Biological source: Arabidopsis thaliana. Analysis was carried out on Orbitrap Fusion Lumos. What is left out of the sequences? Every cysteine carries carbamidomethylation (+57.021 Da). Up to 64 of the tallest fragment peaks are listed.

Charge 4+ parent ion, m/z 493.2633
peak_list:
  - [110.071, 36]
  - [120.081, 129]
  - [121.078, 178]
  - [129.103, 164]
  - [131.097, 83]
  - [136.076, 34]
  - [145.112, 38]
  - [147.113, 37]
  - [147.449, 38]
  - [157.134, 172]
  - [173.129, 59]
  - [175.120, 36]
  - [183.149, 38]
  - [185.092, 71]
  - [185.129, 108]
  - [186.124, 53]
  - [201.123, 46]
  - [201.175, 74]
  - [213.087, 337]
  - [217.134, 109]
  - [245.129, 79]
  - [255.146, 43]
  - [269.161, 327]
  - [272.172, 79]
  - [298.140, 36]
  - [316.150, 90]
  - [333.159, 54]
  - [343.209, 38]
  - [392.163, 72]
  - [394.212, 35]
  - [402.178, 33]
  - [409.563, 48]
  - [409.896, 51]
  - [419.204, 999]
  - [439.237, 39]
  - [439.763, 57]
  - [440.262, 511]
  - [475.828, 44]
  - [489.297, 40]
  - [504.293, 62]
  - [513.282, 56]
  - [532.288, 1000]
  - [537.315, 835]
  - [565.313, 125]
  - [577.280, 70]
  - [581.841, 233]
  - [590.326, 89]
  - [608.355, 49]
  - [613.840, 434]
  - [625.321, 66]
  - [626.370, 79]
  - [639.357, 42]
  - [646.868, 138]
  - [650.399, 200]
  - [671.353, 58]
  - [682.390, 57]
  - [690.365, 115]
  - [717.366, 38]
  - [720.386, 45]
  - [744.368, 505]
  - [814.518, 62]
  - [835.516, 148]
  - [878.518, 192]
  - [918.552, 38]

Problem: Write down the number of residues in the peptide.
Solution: Residue count: 17.

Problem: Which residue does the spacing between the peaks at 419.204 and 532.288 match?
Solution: The gap is 113.084, which matches leucine or isoleucine (L/I), residue mass 113.084.

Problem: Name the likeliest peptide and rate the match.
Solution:
#1 RFDLPDPFM[Oxidation]GKLPPAPR	0.99

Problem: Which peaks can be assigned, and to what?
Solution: b4+ 532.288; b3+ 419.204; y5+ 537.315; y4+ 440.262; b6+ 744.368; y11++ 613.840; internal PD 213.087; y5++ 269.161; y11-CH4SO++ 581.841; y6+ 650.399; y8+ 835.516; imm F 120.081; y10++ 565.313; internal PFM[Oxidation]GKL 690.365; internal PF-CO 217.134; y2+ 272.172; internal PF 245.129; internal PFM[Oxidation] 392.163; internal PD-CO 185.092; internal PFM[Oxidation]GK 577.280; a4+ 504.293; y12++ 671.353; internal M[Oxidation]GK 333.159; internal GK 186.124; y11+++ iso1 409.896; y11+++ 409.563; y2-NH3+ 255.146; y12-CH4SO++ 639.357; b12++ 717.366; y9-CH4SO+ 918.552; y3+ 343.209; y1+ 175.120; b3-NH3+ 402.178